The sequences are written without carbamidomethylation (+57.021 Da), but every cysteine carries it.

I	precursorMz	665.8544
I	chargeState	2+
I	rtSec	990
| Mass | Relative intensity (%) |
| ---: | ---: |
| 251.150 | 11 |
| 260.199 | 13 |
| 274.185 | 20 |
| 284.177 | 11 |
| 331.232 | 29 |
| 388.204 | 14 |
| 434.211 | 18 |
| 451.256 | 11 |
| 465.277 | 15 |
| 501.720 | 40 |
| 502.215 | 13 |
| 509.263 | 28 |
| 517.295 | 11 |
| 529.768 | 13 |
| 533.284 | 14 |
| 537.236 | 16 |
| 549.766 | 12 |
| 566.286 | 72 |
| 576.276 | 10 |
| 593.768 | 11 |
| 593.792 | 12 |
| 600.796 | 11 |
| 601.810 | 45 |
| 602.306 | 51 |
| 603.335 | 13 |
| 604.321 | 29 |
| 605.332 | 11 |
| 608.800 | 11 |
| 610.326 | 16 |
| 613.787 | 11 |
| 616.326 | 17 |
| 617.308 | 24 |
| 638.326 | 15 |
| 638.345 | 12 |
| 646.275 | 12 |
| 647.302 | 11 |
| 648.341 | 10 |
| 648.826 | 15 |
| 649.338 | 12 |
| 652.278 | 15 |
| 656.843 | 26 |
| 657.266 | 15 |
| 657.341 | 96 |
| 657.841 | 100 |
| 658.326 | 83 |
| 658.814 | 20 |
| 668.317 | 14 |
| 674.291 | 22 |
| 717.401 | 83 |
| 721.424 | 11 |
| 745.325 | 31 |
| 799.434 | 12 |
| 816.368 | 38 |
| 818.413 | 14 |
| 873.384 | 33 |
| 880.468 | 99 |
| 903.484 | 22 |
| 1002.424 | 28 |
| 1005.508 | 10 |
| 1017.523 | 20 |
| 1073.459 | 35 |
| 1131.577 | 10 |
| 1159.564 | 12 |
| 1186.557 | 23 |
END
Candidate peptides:
* KANHYLAQMVR	0.99
PTMs: none
Matched intensity: 45%
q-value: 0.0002
Observed mass: 1329.694 Da
Ion assignments: [(274.185, "y2 +VR"), (533.284, "y4 +QM"), (604.321, "y5 +A"), (717.401, "y6 +L"), (880.468, "y7 +Y"), (1017.523, "y8 +H"), (509.263, "y8^2"), (1131.577, "y9 +N"), (566.286, "y9^2"), (601.810, "y10^2 +A"), (388.204, "y3-17"), (434.211, "b4-17"), (656.843, "parent-18^2"), (657.341, "parent-17^2"), (602.306, "y10^2 iso1"), (657.841, "parent-17^2 iso1")]
Further peaks fit a co-eluting peptide: RDECIAAGEAIK, charge 2, m/z 666.83; its peaks: y3 331.232, y5 517.295, b5 674.291, b6 745.325, b7 816.368, b8 873.384, b9 1002.424, b10 1073.459

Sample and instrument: Sample source (organism): Flavobacterium sp. F52. Conditions of this sample: material: whole cells; medium: minimal A medium with glucose. The peptides result from digestion with trypsin. MS instrument: Orbitrap Fusion.